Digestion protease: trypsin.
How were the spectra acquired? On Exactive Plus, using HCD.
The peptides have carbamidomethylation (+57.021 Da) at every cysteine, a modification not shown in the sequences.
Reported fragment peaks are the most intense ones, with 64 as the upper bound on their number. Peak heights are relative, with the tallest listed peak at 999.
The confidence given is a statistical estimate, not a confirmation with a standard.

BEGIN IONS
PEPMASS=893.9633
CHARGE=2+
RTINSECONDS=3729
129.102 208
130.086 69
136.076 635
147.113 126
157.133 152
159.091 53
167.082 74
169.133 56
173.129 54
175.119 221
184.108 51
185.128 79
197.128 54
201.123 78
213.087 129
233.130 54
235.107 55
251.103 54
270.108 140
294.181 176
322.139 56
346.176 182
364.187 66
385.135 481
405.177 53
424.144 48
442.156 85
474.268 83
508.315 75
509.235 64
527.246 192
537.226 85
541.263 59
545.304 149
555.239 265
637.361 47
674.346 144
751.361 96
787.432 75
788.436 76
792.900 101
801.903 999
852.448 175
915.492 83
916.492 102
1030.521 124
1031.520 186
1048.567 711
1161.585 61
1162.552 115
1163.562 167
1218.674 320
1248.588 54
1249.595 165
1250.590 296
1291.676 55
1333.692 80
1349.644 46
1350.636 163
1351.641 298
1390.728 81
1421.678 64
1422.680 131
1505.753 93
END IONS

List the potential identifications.
ALPN(deam)GDGLPVSQETLFK
Certainty: almost certain
Alternative assignments: none found

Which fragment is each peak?
801.90 [y15++]; 1048.57 [y9]; 385.14 [int. PN(deam)GD]; 1218.67 [y11]; 555.24 [int. PN(deam)GDGL]; 129.10 [y1-H2O]; 294.18 [y2]; 852.45 [y7]; 157.13 [a2]; 270.11 [int. PN(deam)G]; 147.11 [y1]; 792.90 [y15-H2O++]; 1505.75 [y14]; 442.16 [int. PN(deam)GDG]; 1390.73 [y13]; 1333.69 [y12]; 185.13 [b2]; 508.32 [y4]; 130.09 [y1-NH3]; 541.26 [int. PVSQE]; 637.36 [y5]

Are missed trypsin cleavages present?
No site was missed.